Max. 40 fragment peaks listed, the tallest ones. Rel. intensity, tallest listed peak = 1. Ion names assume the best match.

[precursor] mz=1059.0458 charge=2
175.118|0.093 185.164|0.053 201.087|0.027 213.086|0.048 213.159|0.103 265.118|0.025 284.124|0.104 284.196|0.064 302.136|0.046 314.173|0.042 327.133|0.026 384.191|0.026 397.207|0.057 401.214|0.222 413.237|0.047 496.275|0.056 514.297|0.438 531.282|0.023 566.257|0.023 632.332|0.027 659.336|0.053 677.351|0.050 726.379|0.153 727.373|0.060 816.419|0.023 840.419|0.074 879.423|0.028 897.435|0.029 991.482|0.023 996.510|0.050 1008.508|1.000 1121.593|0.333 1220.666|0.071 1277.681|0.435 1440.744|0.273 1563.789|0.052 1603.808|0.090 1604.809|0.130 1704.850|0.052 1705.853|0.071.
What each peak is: 175.12 (y1); 185.16 (a2); 201.09 (internal AE); 213.09 (internal PD); 213.16 (b2); 265.12 (internal TY); 284.12 (internal AET-H2O); 284.20 (b3); 302.14 (internal AET); 314.17 (internal LAE); 327.13 (internal YY); 384.19 (y3-NH3); 401.21 (y3); 413.24 (b4); 496.28 (b5-H2O); 514.30 (b5); 659.34 (b6-H2O); 677.35 (b6); 726.38 (y6); 840.42 (b7); 879.42 (b8-H2O); 897.44 (b8); 991.48 (y9-NH3); 996.51 (b9); 1008.51 (y9); 1121.59 (y10); 1220.67 (y11); 1277.68 (b12); 1440.74 (y13); 1603.81 (b15); 1604.81 (b15 13C); 1704.85 (y15); 1705.85 (y15 13C)
Possible sequences:
  VLAETYYGVIPANPDLPER: very high
Formula: C97H149N23O30
Calculated mass: 2116.0841 Da
Error: -3.3 ppm
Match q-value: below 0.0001
Source protein: Peptidase, M16 family (SPO3371, Q5LN41)
Residues the ladder does not order: V1-L2, P11-A12, P14-D15, P17-E18

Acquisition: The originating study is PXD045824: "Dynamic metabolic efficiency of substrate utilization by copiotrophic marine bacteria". The study's record names Alteromonas macleodii and Ruegeria pomeroyi DSS-3. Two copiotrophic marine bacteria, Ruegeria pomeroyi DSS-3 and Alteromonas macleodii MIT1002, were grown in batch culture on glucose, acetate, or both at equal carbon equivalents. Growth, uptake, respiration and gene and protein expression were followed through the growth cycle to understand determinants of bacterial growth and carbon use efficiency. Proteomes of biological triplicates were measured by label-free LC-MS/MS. Experimental condition: strain: DSS-3; material: cells; medium: acetate. Proteolytic enzyme: trypsin. Acquisition was done on Orbitrap Fusion.